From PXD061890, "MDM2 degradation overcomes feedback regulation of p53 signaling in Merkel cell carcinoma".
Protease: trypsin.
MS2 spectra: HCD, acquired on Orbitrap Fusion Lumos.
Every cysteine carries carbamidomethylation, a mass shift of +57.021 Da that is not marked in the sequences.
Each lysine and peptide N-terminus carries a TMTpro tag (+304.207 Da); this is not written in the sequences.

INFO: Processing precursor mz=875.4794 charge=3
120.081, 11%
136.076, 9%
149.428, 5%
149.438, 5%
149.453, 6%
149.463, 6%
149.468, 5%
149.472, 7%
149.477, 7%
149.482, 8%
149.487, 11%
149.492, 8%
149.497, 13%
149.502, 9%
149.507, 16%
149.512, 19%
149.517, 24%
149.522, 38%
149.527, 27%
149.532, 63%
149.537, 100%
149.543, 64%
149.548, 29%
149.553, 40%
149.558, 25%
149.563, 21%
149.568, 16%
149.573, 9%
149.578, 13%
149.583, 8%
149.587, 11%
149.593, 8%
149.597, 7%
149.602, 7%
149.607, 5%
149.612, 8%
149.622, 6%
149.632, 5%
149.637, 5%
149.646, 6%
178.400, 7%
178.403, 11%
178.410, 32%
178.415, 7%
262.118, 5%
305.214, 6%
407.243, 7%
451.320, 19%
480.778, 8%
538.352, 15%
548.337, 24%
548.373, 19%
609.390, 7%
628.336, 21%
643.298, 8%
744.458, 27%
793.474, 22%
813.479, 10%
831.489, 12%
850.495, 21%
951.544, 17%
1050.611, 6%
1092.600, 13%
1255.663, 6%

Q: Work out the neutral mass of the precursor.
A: 2623.416 Da = 3 × (m/z − 1.00728).

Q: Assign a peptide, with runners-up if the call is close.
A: ATAPVSFNYYGVVTGPSASK, probability 0.99

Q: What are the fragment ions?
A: 451.320 -> y1, 538.352 -> y2, 609.390 -> y3, 793.474 -> y5, 850.495 -> y6, 951.544 -> y7, 1050.611 -> y8, 548.337 -> b3, 744.458 -> b5, 831.489 -> b6, 1092.600 -> b8, 1255.663 -> b9, 813.479 -> b6-H2O, 120.081 -> imm F, 136.076 -> imm Y, 305.214 -> tag ion